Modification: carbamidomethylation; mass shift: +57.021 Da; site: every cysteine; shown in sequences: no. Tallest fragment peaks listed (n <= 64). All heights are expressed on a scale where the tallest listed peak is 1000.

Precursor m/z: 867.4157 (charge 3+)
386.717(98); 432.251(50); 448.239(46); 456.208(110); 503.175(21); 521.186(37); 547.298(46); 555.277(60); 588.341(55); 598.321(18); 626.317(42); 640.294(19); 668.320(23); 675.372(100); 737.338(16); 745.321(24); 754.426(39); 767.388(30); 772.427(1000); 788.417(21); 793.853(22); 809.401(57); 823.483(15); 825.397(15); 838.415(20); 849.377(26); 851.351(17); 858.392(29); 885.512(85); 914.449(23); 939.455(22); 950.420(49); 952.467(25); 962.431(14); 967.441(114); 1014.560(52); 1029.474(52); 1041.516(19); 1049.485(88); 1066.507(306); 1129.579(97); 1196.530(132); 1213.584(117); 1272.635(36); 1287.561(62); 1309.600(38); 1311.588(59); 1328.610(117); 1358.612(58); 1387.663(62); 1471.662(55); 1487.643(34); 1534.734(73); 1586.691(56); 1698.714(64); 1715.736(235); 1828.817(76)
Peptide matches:
#1 NNAGYPHNVVFDE(+14.02)DEIPSGVDVAK: tentative, 40%
Fragment matches: 432.251 y4, 588.341 y6, 675.372 y7, 772.427 y8, 386.717 y8 2+, 885.512 y9, 1014.560 y10, 1129.579 y11, 1272.635 y12, 1387.663 y13, 1534.734 y14, 967.441 b9, 1066.507 b10, 1213.584 b11, 1328.610 b12, 1471.662 b13, 1586.691 b14, 793.853 b14 2+, 1715.736 b15, 1828.817 b16, 754.426 y8-H2O, 851.351 b8-NH3, 950.420 b9-NH3, 1049.485 b10-NH3, 1311.588 b12-NH3, 1698.714 b15-NH3, 849.377 b15-H2O 2+, 939.455 a9, 547.298 internal PHNVV, 555.277 internal PSGVDV

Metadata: The sample derives from Arabidopsis thaliana. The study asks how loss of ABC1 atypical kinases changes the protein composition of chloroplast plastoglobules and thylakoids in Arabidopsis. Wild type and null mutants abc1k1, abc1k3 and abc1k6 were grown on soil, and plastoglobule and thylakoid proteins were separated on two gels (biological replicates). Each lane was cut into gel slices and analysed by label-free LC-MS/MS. Experimental condition: strain: Col-0; time: 2.5 weeks growth; medium: soil, 16 hour photoperiod. For digestion, trypsin was used. Instrument | Q Exactive.